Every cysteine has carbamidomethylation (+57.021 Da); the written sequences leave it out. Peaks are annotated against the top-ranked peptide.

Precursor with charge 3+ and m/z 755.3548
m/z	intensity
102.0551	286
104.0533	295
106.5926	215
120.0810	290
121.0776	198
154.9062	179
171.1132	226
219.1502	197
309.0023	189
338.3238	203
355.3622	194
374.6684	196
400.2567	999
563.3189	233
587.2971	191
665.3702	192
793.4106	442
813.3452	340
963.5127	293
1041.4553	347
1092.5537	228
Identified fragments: y4 at 400.2567, y7 at 793.4106, b9 at 1041.4553, b7 at 813.3452, immonium M at 104.0533, y9 at 963.5127, immonium F at 120.0810, immonium E at 102.0551, y5 at 563.3189, y10 at 1092.5537, b2 at 171.1132
Likeliest peptide: IGHFDNEIDMEGLETYPGVK [very likely]
Monoisotopic mass: 2263.0467 Da | Mass error: -1.8 ppm | Observed mass: 2263.043 Da | Specificity: one end was not made by the enzyme | Order not shown by the fragments: I1-G2, H3-E7, I8-D9, G12-L13, E14-T15, P17-K20

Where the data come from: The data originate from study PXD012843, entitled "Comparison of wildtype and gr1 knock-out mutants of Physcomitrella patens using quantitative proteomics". The origin of the sample is Physcomitrium patens. Experimental condition: material: protonema; treatment: high light; time: 1 h; mixed genotypes: wild type background (plastid roGFP2 sensor line) and gr1 knockout. enzyme=trypsin. Mass spectrometer Q Exactive, fragmentation HCD.